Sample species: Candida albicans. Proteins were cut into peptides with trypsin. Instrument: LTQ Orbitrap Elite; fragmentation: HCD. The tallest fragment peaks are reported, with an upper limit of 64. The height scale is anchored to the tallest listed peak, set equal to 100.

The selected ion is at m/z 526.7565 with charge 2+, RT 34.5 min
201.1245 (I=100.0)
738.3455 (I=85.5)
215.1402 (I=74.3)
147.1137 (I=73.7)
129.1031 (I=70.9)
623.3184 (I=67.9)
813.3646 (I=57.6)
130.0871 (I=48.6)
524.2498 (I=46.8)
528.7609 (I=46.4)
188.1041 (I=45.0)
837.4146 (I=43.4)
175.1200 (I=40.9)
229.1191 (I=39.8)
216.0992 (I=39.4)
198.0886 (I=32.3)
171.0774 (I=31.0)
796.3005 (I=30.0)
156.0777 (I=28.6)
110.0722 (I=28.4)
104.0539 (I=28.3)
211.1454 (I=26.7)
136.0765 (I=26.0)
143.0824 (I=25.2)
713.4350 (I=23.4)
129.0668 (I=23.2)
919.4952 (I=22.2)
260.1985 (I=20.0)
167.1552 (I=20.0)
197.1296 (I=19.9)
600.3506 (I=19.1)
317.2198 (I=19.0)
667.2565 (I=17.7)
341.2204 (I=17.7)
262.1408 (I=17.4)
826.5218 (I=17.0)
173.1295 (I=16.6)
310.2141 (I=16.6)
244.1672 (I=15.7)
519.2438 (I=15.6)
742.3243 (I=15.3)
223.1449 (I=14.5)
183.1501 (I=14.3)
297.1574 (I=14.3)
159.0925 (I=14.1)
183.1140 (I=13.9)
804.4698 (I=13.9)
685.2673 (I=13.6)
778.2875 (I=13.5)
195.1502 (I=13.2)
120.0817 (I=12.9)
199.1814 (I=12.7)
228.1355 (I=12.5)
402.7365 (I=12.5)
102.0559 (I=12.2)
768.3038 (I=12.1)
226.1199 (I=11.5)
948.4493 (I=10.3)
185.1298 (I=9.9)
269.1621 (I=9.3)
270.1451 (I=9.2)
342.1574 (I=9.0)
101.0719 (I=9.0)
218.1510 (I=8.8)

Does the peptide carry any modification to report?
The answer is no.

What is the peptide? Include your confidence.
NTVDVGYER (firm)

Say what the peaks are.
y1 at 175.1200; y4 at 524.2498; y5 at 623.3184; y6 at 738.3455; y7 at 837.4146; b2 at 216.0992; b2-H2O at 198.0886; b3-H2O at 297.1574; a2 at 188.1041; immonium E at 102.0559; immonium Y at 136.0765

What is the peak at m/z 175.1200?
Identity of m/z 175.1200: y1 - the last residue (R), charge 1+.

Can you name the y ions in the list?
y1, y4, y5, y6 and y7.